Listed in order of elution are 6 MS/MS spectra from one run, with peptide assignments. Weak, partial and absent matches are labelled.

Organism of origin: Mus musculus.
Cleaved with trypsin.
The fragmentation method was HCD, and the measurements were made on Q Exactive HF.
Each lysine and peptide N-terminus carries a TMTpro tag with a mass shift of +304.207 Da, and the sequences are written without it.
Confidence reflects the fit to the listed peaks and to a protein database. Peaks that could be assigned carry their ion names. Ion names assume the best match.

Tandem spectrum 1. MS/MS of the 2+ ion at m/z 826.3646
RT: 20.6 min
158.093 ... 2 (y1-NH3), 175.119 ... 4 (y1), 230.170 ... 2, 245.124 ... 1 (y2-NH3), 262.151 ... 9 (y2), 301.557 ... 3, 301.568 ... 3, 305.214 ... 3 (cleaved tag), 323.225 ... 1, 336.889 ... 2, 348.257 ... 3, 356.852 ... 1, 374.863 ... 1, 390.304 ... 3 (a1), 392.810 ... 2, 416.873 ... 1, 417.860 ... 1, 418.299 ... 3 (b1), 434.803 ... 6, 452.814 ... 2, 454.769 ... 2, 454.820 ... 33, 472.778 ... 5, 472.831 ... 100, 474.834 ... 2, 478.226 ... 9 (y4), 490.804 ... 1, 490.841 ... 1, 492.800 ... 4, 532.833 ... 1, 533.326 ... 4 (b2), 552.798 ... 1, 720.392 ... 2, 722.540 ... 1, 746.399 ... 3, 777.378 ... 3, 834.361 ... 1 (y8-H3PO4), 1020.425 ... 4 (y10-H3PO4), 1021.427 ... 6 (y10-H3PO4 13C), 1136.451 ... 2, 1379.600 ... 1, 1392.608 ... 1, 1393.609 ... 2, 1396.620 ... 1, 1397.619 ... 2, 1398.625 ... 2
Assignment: LDGET[Phospho]ASDSESR as its M+1 isotope
Estimated confidence: 50%
Next best: LDGETAS[Phospho]DSESR as its M+1 isotope (confidence 40%)
The site of the modification is ambiguous.

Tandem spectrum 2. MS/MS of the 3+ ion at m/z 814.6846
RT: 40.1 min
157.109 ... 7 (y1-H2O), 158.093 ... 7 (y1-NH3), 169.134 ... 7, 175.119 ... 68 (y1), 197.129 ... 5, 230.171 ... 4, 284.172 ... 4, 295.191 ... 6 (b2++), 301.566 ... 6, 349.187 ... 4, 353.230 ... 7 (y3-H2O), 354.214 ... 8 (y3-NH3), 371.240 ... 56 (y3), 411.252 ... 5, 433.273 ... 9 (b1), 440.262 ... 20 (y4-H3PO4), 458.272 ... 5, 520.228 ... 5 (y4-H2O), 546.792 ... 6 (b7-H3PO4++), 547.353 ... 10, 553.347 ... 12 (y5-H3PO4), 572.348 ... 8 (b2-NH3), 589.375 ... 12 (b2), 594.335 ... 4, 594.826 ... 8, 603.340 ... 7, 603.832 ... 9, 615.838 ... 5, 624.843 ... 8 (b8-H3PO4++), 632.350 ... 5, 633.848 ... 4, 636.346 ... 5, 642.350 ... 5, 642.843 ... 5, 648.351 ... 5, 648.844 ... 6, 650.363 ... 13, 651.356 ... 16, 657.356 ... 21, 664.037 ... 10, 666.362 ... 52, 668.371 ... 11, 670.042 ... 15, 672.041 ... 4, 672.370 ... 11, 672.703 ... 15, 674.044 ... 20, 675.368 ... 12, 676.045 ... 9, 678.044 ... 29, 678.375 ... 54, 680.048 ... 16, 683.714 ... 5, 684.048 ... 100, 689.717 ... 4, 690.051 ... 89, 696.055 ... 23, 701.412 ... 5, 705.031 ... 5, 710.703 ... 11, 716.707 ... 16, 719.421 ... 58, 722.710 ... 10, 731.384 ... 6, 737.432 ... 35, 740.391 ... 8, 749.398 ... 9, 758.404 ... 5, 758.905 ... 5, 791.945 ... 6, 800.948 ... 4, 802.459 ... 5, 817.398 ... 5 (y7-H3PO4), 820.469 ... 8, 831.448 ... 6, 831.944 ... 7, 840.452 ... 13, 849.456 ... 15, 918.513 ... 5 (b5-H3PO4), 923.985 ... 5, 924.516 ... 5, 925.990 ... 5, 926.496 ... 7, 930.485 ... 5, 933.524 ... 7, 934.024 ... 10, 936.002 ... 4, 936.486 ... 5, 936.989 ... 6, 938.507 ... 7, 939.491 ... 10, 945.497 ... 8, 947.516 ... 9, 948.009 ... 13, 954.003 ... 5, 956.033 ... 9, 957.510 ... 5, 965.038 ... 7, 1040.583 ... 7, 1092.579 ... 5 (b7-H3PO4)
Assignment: QRPYS[Phospho]SSRT[Phospho]PS[Phospho]IS[Phospho]PVR
Estimated confidence: 25%
Next best: QRPYSSS[Phospho]RT[Phospho]PS[Phospho]IS[Phospho]PVR (confidence 25%); QRPYSS[Phospho]SRT[Phospho]PS[Phospho]IS[Phospho]PVR (confidence 15%); QRPYS[Phospho]S[Phospho]SRT[Phospho]PSIS[Phospho]PVR (confidence 5%)
The site of the modification is ambiguous.

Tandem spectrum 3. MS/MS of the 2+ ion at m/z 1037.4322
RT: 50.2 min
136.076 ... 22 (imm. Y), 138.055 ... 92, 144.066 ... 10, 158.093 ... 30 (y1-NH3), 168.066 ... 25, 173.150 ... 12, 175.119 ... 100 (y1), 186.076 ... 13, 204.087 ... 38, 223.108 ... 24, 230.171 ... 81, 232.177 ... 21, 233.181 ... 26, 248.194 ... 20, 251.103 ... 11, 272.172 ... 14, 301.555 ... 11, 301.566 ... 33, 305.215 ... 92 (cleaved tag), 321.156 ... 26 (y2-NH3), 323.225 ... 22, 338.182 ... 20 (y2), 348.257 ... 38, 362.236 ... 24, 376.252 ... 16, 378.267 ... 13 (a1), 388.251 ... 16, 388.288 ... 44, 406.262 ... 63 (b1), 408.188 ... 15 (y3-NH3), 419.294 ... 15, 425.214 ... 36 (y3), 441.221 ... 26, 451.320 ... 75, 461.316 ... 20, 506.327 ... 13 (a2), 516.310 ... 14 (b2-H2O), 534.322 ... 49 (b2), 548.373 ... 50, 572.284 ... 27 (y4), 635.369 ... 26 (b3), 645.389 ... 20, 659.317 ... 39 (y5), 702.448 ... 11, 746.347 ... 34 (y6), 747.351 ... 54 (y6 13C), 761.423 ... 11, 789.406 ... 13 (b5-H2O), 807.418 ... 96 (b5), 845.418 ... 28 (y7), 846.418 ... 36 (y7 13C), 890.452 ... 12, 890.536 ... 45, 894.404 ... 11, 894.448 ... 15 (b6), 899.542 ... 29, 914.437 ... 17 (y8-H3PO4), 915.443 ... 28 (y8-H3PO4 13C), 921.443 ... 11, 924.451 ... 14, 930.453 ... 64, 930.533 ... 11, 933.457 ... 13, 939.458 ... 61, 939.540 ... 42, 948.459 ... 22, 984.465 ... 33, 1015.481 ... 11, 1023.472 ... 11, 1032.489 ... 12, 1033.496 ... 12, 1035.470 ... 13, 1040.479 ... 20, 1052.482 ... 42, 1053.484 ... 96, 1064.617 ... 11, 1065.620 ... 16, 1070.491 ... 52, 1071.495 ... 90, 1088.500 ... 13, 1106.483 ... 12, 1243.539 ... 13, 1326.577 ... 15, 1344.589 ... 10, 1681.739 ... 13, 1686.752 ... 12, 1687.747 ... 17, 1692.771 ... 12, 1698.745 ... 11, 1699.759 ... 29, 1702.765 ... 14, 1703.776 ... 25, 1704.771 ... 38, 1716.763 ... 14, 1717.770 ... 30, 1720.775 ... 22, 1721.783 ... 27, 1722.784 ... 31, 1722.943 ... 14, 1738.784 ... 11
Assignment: TQTGDSS[Phospho]S[Phospho]VSSFSYR as its M+1 isotope
Estimated confidence: 95%
Elemental formula: C74[13C]7H128N20[15N]2O37P2

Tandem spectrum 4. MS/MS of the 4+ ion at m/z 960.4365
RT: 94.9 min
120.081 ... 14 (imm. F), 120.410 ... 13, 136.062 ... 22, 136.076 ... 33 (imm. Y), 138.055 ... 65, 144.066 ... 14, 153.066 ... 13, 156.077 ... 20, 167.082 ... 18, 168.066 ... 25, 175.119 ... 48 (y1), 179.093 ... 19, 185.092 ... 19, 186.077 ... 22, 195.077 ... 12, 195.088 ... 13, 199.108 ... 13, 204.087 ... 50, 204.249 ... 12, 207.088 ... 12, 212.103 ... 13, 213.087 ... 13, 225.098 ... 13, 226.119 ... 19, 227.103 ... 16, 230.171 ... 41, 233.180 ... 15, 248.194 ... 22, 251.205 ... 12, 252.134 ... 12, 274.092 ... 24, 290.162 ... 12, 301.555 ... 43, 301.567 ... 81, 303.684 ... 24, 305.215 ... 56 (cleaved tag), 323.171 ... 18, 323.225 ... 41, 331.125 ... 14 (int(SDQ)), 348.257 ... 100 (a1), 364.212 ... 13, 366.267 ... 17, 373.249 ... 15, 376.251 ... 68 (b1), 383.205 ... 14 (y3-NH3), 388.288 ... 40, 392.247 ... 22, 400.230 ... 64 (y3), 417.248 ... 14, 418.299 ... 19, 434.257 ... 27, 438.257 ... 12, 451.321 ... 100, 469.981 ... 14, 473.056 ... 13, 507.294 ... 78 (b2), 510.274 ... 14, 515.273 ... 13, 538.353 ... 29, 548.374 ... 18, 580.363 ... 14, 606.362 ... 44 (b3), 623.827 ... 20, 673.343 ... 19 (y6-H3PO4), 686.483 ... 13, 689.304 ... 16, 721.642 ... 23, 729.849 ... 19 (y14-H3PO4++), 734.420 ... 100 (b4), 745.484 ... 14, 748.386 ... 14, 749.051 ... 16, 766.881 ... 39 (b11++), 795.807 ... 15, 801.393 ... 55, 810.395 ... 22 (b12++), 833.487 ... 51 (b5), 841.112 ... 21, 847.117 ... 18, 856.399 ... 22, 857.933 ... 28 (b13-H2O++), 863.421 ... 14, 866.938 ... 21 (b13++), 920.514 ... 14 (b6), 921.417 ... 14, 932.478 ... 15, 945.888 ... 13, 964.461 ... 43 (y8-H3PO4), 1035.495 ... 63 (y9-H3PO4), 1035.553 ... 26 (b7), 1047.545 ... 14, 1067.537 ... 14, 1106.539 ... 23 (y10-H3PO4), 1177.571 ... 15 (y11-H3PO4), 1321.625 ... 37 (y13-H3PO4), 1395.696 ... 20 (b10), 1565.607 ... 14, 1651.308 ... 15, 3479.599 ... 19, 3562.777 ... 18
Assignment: AMVQVSDQTMHSIPTS[Phospho]PSHGSAAAYQGFS[Phospho]PQR as its M+1 isotope
Estimated confidence: 65%
Next best: AMVQVSDQTMHSIPTSPS[Phospho]HGSAAAYQGFS[Phospho]PQR as its M+1 isotope (confidence 25%); AMVQVSDQTMHSIPT[Phospho]SPSHGSAAAYQGFS[Phospho]PQR as its M+1 isotope (confidence 10%)
The site of the modification is ambiguous.

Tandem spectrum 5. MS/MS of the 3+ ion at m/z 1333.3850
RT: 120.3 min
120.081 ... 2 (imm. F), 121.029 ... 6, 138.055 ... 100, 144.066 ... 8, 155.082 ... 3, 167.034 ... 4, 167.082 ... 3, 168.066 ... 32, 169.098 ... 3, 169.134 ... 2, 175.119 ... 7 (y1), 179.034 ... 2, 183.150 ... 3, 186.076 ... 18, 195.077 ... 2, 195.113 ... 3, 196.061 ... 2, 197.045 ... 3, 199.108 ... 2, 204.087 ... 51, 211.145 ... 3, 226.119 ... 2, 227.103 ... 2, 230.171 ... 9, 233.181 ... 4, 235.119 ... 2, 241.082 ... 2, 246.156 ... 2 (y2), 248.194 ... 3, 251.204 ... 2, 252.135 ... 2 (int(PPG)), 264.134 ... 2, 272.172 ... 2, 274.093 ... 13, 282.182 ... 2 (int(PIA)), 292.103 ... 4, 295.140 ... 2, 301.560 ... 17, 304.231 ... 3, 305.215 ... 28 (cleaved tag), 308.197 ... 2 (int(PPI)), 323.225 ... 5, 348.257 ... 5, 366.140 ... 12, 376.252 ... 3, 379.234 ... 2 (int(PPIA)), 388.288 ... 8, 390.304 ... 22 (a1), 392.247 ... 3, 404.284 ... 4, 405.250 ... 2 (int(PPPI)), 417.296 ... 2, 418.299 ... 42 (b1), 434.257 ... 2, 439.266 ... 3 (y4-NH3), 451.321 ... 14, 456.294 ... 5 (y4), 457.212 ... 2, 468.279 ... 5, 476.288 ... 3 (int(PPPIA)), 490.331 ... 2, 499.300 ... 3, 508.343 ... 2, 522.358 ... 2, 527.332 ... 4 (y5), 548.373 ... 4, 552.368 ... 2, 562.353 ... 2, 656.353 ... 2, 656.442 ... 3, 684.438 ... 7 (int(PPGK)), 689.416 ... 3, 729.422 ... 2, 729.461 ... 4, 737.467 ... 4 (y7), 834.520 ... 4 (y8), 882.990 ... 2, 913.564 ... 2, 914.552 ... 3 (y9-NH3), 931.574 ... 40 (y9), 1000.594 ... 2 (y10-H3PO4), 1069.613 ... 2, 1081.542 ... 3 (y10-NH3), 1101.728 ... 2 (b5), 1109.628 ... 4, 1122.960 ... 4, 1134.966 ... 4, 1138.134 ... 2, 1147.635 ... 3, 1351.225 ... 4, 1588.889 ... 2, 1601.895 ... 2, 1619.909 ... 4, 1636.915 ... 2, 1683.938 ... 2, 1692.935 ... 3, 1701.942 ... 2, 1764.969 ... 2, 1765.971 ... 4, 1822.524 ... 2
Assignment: LPPGKPGVGDVSRPFS[Phospho]PPIHSSS[Phospho]PPPIAPLAR as its M+2 isotope
Estimated confidence: 40%
Next best: LPPGKPGVGDVS[Phospho]RPFSPPIHSSS[Phospho]PPPIAPLAR as its M+2 isotope (confidence 15%); LPPGKPGVGDVSRPFSPPIHS[Phospho]SS[Phospho]PPPIAPLAR as its M+2 isotope (confidence 10%); LPPGKPGVGDVSRPFSPPIHSS[Phospho]S[Phospho]PPPIAPLAR as its M+2 isotope (confidence 10%)
The site of the modification is ambiguous.

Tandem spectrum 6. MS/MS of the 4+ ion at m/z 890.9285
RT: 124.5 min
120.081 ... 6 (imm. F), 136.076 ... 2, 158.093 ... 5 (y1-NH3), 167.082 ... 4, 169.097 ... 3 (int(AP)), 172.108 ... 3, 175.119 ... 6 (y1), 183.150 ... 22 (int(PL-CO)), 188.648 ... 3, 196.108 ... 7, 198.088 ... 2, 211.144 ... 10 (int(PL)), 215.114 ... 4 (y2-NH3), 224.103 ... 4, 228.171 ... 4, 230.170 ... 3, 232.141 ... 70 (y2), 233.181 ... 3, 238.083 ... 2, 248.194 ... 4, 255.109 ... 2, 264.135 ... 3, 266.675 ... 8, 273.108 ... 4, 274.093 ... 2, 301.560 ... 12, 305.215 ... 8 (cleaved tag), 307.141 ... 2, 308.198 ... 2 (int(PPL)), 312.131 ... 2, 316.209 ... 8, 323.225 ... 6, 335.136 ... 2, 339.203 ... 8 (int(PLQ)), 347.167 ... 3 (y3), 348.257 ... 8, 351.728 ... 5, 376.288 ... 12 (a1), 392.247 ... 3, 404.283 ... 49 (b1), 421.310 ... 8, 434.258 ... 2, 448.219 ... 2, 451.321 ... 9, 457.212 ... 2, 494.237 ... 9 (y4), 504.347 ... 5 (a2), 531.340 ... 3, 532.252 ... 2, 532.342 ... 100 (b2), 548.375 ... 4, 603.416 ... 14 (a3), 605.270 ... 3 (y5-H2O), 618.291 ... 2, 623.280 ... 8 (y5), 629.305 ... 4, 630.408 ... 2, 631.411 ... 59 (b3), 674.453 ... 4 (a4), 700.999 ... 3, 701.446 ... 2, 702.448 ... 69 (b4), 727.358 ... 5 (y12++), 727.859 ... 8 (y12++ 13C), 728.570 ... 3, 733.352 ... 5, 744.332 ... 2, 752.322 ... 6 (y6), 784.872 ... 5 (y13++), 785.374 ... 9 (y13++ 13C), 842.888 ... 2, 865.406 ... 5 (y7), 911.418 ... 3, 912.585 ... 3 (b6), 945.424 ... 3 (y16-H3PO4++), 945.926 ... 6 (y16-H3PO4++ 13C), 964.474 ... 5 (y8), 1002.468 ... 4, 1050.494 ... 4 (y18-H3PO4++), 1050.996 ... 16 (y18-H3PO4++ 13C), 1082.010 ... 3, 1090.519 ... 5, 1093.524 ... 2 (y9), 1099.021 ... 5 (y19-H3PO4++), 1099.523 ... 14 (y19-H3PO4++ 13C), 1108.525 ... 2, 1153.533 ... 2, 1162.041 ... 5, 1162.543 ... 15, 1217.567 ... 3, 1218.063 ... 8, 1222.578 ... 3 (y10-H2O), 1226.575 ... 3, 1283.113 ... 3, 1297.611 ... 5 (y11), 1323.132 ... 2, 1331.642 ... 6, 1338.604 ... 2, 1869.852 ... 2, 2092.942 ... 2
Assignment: VQVAPLQGS[Phospho]PPLS[Phospho]HDDRGFEVIEEFDGR as its M+2 isotope
Estimated confidence: 98%
Elemental formula: C144[13C]7H235N39[15N]2O54P2